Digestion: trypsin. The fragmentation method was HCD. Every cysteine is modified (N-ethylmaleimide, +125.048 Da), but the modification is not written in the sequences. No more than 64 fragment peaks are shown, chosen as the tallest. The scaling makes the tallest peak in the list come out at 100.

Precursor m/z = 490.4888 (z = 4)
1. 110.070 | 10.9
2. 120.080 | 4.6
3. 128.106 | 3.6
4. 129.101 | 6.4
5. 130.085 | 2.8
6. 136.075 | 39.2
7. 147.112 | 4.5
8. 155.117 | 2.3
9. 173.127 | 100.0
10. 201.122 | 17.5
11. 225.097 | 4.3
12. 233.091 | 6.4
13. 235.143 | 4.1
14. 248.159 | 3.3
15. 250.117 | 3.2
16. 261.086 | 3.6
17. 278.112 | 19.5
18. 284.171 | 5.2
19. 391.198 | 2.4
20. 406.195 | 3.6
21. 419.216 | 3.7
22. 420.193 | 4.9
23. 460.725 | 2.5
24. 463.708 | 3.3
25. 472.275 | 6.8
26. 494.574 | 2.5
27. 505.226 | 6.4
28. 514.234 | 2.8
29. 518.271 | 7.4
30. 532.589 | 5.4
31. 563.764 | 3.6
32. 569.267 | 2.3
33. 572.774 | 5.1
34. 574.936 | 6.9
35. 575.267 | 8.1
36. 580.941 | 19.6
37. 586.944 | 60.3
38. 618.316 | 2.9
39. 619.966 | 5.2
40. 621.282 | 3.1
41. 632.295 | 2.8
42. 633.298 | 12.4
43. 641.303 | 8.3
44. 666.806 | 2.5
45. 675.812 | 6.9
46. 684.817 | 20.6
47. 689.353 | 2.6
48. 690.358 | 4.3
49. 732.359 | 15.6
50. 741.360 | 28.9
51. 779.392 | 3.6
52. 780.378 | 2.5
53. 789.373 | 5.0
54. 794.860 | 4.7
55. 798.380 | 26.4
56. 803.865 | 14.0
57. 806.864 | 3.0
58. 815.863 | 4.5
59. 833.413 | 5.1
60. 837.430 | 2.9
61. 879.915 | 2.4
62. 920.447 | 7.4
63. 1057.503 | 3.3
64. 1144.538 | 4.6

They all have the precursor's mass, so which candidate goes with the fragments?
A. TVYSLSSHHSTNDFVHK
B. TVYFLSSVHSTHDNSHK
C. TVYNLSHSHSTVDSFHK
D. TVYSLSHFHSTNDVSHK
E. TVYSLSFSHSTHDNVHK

C

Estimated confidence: very high
Interpreted peaks:
- imm(H), 110.070
- imm(F), 120.080
- y1-H2O+, 129.101
- y1-NH3+, 130.085
- imm(Y), 136.075
- y1+, 147.112
- a2+, 173.127
- b2+, 201.122
- internal SH, 225.097
- internal YN-CO, 250.117
- internal YN, 278.112
- y2+, 284.171
- internal YNL, 391.198
- y8++, 460.725
- y13+++, 494.574
- y4+, 518.271
- y14+++, 532.589
- b10++, 563.764
- y10++, 572.774
- y15+++, 586.944
- y16+++, 619.966
- y11-H2O++, 632.295
- y5+, 633.298
- y11++, 641.303
- y12-H2O++, 675.812
- y12++, 684.817
- y6+, 732.359
- y13++, 741.360
- y14-H2O++, 789.373
- y14++, 798.380
- y7+, 833.413
- y15++, 879.915
- y8+, 920.447
- y9+, 1057.503
- y10+, 1144.538